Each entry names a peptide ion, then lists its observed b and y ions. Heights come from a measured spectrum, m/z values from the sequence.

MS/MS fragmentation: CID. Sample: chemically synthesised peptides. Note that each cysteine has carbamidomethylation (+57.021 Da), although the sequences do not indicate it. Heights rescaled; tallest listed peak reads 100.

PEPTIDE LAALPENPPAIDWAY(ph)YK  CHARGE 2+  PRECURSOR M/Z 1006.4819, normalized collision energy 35
> pic 369.250 / 2 "b4"
> pic 466.302 / 1 "b5"
> pic 553.206 / 4 "y3"
> pic 595.345 / 2 "b6"
> pic 624.243 / 3 "y4"
> pic 652.292 / 2 "y10 2+"
> pic 709.388 / 13 "b7"
> pic 806.441 / 1 "b8"
> pic 810.322 / 6 "y5"
> pic 822.361 / 100 "y13 2+"
> pic 878.903 / 18 "y14 2+"
> pic 914.421 / 3 "y15 2+"
> pic 925.349 / 7 "y6"
> pic 974.531 / 2 "b10"
> pic 1038.433 / 3 "y7"
> pic 1087.615 / 2 "b11"
> pic 1109.470 / 3 "y8"
> pic 1202.642 / 2 "b12"
> pic 1206.523 / 9 "y9"
> pic 1303.576 / 49 "y10"
> pic 1388.721 / 1 "b13"
> pic 1417.619 / 5 "y11"
> pic 1459.758 / 2 "b14"
> pic 1546.661 / 2 "y12"
> pic 1643.714 / 20 "y13"
> pic 1702.788 / 2 "b15"

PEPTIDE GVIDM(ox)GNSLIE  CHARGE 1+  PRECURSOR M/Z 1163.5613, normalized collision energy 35
> pic 589.265 / 3 "b6"
> pic 632.325 / 8 "y6"
> pic 703.308 / 11 "b7"
> pic 779.360 / 8 "y7"
> pic 790.340 / 18 "b8"
> pic 894.387 / 10 "y8"
> pic 903.424 / 61 "b9"
> pic 1007.471 / 11 "y9"
> pic 1016.508 / 100 "b10"

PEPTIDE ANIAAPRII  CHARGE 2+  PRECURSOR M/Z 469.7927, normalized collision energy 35
> pic 186.087 / 38 "b2"
> pic 245.186 / 1 "y2"
> pic 249.674 / 1 "y4 2+"
> pic 299.171 / 44 "b3"
> pic 370.208 / 33 "b4"
> pic 377.253 / 13 "y7 2+"
> pic 404.245 / 7 "b8 2+"
> pic 434.274 / 2 "y8 2+"
> pic 441.246 / 54 "b5"
> pic 498.340 / 93 "y4"
> pic 569.377 / 63 "y5"
> pic 640.414 / 100 "y6"
> pic 694.399 / 2 "b7"
> pic 753.498 / 19 "y7"
> pic 807.484 / 4 "b8"

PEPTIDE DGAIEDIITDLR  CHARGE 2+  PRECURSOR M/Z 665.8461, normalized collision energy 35
> pic 244.093 / 34 "b3"
> pic 288.203 / 21 "y2"
> pic 357.177 / 28 "b4"
> pic 365.727 / 1 "y6 2+"
> pic 403.230 / 28 "y3"
> pic 423.240 / 6 "y7 2+"
> pic 486.219 / 20 "b5"
> pic 487.761 / 9 "y8 2+"
> pic 504.278 / 65 "y4"
> pic 544.303 / 43 "y9 2+"
> pic 579.822 / 10 "y10 2+"
> pic 601.246 / 20 "b6"
> pic 608.333 / 9 "y11 2+"
> pic 617.362 / 71 "y5"
> pic 714.330 / 35 "b7"
> pic 730.446 / 13 "y6"
> pic 827.415 / 45 "b8"
> pic 845.473 / 42 "y7"
> pic 928.462 / 22 "b9"
> pic 974.515 / 100 "y8"
> pic 1043.489 / 14 "b10"
> pic 1087.599 / 31 "y9"
> pic 1156.573 / 11 "b11"